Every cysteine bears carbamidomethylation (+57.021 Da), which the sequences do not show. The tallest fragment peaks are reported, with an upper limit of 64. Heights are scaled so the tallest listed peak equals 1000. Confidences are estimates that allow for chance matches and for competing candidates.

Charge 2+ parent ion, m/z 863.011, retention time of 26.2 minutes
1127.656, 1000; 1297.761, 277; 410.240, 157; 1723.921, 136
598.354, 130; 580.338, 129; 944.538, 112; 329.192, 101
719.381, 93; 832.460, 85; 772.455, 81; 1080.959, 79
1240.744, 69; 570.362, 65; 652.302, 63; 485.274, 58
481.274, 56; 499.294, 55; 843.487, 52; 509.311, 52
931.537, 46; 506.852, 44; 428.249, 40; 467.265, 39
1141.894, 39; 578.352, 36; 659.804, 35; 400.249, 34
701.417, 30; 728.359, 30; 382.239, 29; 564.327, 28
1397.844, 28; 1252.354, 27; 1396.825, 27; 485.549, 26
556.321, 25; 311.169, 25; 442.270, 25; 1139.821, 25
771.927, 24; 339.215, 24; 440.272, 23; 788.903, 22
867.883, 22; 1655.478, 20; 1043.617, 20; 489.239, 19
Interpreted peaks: 1127.66 (y10) | 1297.76 (y12) | 410.24 (b5-H2O) | 598.35 (b7) | 580.34 (b7-H2O) | 329.19 (y3) | 719.38 (y6) | 832.46 (y7) | 1240.74 (y11) | 570.36 (a7) | 485.27 (b6) | 931.54 (y8) | 428.25 (b5) | 467.27 (b6-H2O) | 564.33 (y10 2+) | 1396.83 (b14) | 556.32 (y5) | 311.17 (b4-H2O) | 442.27 (y4)
Best hit: AVASVGLPVVLYNIPGR (0.99)
PTMs: none
Molecular formula: C80H133N21O21
Theoretical neutral mass: 1723.9985 Da
Intensity explained: 66%
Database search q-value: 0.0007
Measured neutral mass: 1724.007 Da
Order not fixed by the main ion series: A1-V5, P8-V9, P15-R17

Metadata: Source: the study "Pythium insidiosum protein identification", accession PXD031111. Taxon: Pythium sp. PV So7. Sample details: strain: Pi-S; material: cell-free culture filtrate; medium: Sabouraud dextrose broth; time: 7 days; treatment: 25 °C (ambient temperature). Digestion protease: trypsin. Instrument of acquisition: Bruker Daltonics micrOTOF series.